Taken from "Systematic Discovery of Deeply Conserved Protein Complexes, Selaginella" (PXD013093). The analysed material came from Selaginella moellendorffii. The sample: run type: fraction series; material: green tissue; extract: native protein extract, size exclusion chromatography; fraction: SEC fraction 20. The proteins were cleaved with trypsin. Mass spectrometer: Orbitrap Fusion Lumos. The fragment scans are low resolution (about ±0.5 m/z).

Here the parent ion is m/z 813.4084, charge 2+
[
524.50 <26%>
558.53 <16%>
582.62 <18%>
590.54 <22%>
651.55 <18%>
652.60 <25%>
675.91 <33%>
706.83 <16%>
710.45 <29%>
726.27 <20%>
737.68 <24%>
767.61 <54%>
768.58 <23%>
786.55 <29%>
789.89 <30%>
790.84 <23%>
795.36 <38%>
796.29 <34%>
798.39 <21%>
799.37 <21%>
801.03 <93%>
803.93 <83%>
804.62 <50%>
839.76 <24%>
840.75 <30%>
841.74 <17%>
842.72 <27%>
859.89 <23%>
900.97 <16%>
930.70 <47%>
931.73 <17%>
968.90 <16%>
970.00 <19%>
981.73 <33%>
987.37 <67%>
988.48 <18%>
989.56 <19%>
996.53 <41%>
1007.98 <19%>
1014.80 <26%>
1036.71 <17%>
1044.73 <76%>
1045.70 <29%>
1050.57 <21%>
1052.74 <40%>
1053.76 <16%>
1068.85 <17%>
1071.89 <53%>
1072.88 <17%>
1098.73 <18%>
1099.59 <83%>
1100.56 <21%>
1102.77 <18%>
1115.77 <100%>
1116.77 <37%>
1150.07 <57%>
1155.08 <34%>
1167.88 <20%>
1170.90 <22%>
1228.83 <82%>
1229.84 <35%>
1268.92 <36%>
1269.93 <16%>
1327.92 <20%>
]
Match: GQLVLANYDGAWYR, 0.99
Modified residues: none
Elemental formula: C75H108N20O21
Calculated mass: 1624.7998 Da
Bond coverage: 8 of 13
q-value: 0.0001
Peaks accounted for: [(524.50, "y3"), (558.53, "y9 2+"), (582.62, "b6"), (652.60, "y5"), (767.61, "y6"), (768.58, "y6 13C"), (804.62, "p-H2O 2+"), (842.72, "b8-NH3"), (930.70, "y7"), (931.73, "y7 13C"), (1014.80, "b10-NH3"), (1044.73, "y8"), (1045.70, "y8 13C"), (1098.73, "y9-NH3"), (1102.77, "b11"), (1115.77, "y9"), (1116.77, "y9 13C"), (1228.83, "y10"), (1229.84, "y10 13C"), (1327.92, "y11")]